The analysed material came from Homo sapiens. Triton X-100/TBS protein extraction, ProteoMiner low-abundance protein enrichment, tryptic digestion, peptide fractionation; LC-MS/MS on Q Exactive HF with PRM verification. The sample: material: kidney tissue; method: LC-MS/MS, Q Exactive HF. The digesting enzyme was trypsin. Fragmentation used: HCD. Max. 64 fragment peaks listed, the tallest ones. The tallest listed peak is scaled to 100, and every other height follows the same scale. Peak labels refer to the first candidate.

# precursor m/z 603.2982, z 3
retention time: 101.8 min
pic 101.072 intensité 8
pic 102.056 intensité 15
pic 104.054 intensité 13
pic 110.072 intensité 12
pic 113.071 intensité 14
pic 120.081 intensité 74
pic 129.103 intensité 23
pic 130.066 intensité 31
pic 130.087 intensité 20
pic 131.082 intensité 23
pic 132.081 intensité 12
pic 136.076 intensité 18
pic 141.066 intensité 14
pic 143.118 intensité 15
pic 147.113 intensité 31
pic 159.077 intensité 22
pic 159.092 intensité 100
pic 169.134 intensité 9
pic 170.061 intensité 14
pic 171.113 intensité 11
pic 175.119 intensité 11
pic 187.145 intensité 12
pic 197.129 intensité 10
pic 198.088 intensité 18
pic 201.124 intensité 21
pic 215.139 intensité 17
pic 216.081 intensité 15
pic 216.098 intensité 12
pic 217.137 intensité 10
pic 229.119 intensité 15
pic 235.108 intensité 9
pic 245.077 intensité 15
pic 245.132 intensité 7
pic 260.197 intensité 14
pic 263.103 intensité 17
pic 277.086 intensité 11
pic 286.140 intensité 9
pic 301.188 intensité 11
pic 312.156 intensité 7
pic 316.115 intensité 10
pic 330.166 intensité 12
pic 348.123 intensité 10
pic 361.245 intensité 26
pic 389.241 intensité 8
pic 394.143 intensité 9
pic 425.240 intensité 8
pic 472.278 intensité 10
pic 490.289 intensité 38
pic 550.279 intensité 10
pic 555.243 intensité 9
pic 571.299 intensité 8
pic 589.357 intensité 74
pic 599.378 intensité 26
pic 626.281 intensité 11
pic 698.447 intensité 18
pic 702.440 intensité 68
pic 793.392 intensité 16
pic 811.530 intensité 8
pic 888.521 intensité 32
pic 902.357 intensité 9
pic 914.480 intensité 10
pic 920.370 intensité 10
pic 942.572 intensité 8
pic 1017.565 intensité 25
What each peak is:
147.113 y1 +K
260.197 y2 +L
361.245 y3 +T
490.289 y4 +E
589.357 y5 +V
702.440 y6 +L
888.521 y7 +W
1017.565 y8 +E
159.077 b2 +GT
216.098 b3 +G
920.370 b9
129.103 y1-H2O
130.087 y1-NH3
472.278 y4-H2O
141.066 b2-H2O
198.088 b3-H2O
555.243 b6-H2O
626.281 b7-H2O
902.357 b9-H2O
131.082 a2
143.118 internal GL-CO
171.113 internal GL
187.145 internal TL-CO
197.129 internal TL-H2O
201.124 internal LD-CO
215.139 internal TL
229.119 internal LD
245.077 internal DE
277.086 internal M(ox)E
286.140 internal GLD
312.156 internal VET-H2O
316.115 internal DEA
330.166 internal VET
348.123 internal EAM(ox)
102.056 imm(E)
104.054 imm(M)
159.092 imm(W)
Peptide call: GTGLDEAM(ox)EWLVETLK (prob. 99%)
Calculated monoisotopic mass: 1806.8710 Da
Precursor error: +1.0 ppm
Share of listed intensity explained: 66%
From protein: ADP-ribosylation factor-like protein 1 (ARL1, P40616)
Location: 163-178